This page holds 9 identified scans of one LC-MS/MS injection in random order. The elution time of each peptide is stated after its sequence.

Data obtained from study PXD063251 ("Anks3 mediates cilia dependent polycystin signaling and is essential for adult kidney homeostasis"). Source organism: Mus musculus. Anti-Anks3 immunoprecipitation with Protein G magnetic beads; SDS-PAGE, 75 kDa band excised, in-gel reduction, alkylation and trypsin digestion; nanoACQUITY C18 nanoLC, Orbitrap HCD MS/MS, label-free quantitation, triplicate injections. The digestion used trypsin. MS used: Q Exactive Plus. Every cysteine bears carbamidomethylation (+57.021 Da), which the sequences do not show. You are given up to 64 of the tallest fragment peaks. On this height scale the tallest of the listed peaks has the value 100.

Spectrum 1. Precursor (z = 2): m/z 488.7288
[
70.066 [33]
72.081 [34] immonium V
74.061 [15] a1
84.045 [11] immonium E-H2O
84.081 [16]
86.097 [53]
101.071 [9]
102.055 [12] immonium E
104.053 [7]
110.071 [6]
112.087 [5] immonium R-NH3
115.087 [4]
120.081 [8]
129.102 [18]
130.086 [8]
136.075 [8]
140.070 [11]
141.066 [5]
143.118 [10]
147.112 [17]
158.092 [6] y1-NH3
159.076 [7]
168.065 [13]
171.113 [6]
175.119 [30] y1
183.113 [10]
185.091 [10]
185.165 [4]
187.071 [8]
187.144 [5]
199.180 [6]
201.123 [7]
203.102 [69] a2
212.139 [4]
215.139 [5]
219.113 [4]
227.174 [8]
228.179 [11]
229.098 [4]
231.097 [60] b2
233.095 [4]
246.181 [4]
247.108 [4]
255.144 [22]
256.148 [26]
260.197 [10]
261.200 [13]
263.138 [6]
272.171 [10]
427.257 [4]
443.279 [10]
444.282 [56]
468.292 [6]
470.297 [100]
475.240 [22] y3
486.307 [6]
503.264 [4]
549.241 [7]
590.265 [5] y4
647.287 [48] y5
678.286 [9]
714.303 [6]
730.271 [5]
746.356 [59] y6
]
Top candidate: TEVGDNWR 99%
tR = 45.7 min

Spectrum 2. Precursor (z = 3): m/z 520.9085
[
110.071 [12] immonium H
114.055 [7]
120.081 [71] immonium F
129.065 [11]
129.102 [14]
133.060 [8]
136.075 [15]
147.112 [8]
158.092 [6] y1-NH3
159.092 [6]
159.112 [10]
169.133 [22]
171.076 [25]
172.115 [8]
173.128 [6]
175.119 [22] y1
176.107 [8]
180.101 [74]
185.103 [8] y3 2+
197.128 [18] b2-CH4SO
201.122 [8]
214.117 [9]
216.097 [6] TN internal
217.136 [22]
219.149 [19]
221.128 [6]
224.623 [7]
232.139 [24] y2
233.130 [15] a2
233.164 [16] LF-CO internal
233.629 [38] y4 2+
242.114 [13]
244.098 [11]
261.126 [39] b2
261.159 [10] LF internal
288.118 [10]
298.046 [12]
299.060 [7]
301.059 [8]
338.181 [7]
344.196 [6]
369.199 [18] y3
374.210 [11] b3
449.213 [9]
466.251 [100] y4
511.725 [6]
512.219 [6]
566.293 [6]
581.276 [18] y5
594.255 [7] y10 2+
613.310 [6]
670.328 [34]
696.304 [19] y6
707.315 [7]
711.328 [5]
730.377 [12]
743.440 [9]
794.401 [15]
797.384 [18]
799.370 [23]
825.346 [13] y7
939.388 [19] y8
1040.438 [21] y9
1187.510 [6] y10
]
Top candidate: IM[+15.9949]LFTNEDDPHGR 99%
tR = 69.9 min

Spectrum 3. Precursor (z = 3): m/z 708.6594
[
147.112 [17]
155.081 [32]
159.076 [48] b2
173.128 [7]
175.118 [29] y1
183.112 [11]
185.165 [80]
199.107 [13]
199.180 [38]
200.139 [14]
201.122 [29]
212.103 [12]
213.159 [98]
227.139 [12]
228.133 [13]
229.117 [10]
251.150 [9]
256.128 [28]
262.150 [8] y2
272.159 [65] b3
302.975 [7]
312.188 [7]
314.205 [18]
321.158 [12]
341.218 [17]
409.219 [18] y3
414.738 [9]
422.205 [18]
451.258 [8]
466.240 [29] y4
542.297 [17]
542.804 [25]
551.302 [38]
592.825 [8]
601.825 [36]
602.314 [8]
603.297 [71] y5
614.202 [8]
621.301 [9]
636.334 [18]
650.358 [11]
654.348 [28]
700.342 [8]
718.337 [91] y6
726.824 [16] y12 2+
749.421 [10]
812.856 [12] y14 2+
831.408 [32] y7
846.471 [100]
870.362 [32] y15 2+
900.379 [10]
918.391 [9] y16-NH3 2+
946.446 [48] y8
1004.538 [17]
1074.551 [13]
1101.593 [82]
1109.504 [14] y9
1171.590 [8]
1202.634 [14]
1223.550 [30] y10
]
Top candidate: SALLDGDTQNYDLDHGFSR 99%
tR = 96.7 min

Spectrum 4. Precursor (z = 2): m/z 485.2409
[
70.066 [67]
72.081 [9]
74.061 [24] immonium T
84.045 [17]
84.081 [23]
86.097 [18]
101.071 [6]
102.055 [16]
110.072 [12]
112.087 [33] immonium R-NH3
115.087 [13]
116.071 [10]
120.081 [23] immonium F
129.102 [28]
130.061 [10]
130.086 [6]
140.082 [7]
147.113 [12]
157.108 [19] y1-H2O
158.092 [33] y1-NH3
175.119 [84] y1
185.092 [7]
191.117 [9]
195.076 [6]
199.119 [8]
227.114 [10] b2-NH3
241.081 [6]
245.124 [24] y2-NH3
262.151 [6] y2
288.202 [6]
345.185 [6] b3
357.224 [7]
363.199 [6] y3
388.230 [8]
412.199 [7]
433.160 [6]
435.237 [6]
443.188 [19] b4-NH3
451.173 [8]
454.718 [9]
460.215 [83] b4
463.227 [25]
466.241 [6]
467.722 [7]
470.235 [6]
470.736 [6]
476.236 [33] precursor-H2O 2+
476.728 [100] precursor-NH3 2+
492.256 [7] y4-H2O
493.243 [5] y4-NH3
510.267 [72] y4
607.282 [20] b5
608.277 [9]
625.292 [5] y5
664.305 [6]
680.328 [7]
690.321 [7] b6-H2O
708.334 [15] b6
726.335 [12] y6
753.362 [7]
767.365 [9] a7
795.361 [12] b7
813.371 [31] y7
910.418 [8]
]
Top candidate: RSTDFTSR 99%
tR = 24.8 min

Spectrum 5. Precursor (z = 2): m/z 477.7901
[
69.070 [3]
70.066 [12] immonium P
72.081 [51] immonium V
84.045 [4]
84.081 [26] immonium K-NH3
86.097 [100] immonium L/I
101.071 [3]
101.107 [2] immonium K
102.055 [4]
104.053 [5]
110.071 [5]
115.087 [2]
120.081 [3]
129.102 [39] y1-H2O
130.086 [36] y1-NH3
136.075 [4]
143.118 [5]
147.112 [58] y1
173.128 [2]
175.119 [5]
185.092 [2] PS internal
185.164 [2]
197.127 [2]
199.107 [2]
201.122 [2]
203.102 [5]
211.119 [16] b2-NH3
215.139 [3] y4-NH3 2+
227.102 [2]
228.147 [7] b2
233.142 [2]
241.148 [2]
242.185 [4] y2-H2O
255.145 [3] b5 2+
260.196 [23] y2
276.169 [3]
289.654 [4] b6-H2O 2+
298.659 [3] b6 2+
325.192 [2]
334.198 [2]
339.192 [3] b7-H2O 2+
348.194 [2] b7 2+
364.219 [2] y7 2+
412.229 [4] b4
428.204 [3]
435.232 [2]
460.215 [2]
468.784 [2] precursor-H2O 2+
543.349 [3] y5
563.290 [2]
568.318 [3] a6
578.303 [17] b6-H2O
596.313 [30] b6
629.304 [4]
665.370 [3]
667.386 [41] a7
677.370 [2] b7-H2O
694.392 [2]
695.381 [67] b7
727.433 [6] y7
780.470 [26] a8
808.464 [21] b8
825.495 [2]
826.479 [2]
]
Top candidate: ARPSPSVIK 99%
tR = 32.6 min

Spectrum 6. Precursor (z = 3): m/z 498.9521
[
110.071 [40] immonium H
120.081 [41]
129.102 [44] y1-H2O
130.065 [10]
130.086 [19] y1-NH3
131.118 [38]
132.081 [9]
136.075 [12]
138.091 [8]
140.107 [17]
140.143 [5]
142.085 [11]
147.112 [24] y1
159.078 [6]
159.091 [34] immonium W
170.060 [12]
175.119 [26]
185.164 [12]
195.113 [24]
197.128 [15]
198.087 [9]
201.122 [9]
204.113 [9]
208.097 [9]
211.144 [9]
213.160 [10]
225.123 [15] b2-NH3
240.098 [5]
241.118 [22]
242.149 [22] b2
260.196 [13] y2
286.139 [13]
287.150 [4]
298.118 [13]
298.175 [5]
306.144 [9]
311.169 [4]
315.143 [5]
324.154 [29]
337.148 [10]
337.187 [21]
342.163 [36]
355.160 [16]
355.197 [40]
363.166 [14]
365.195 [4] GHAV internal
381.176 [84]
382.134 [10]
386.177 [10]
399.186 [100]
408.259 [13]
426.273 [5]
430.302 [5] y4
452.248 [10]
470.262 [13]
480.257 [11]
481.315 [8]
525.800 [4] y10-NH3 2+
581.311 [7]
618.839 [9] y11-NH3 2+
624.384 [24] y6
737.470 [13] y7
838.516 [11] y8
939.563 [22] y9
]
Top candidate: LQWQTTLGHAVLK 99%
tR = 102.3 min

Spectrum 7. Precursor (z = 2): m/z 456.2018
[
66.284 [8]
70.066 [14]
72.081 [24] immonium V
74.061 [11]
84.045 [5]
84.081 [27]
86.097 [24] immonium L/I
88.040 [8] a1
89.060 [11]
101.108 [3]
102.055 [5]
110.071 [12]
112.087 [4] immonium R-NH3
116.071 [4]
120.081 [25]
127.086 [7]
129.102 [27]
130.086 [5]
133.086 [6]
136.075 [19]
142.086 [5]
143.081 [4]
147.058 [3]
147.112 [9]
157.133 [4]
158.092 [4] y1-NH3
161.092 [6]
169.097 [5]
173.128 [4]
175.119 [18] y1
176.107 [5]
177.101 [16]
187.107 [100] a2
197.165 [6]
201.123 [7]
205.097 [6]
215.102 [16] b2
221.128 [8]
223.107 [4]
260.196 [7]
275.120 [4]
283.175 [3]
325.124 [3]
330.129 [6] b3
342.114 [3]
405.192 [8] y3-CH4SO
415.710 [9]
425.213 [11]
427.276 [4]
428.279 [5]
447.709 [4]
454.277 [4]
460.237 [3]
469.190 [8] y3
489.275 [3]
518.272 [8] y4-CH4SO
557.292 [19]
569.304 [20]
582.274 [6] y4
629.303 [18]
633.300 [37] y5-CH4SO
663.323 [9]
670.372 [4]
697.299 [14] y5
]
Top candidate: DVDIM[+15.9949]M[+15.9949]R 98%
tR = 36.1 min

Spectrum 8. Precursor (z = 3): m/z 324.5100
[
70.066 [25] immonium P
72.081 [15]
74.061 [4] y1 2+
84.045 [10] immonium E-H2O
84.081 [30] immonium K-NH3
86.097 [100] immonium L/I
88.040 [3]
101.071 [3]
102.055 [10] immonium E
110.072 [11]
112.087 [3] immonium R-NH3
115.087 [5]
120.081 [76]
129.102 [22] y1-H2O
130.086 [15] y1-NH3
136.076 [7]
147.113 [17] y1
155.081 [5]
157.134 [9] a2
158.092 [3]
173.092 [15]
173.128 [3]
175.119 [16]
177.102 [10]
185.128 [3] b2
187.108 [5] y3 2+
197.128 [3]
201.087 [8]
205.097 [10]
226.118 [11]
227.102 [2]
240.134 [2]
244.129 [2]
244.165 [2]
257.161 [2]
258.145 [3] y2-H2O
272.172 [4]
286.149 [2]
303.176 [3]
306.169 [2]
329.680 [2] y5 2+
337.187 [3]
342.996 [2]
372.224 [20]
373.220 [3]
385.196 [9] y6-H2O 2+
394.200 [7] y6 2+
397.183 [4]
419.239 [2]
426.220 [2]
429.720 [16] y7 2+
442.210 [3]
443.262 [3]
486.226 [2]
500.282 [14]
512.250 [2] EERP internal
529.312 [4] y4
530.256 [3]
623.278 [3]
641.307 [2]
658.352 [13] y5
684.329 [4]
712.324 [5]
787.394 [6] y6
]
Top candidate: LAEERPEK 99%
tR = 22.5 min

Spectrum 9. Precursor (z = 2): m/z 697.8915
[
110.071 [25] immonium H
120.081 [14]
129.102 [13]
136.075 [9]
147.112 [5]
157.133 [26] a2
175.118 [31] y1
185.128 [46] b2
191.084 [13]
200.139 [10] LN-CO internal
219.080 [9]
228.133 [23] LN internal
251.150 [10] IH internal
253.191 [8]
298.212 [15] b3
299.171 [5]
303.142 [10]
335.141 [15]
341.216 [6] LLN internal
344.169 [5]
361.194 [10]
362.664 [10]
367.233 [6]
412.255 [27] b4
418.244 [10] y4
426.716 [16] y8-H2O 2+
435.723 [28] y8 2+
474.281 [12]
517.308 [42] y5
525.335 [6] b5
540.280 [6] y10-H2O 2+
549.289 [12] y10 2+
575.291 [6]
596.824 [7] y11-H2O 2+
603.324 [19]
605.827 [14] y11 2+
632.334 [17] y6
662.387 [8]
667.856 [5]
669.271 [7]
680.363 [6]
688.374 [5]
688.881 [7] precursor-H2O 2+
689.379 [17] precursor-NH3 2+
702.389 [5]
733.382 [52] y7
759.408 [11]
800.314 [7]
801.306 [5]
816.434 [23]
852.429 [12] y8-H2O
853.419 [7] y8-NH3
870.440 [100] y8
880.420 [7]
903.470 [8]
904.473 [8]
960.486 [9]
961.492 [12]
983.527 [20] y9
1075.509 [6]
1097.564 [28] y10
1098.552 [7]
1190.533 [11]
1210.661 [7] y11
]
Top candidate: ALLNIHTDVGSVR 99%
tR = 86.1 min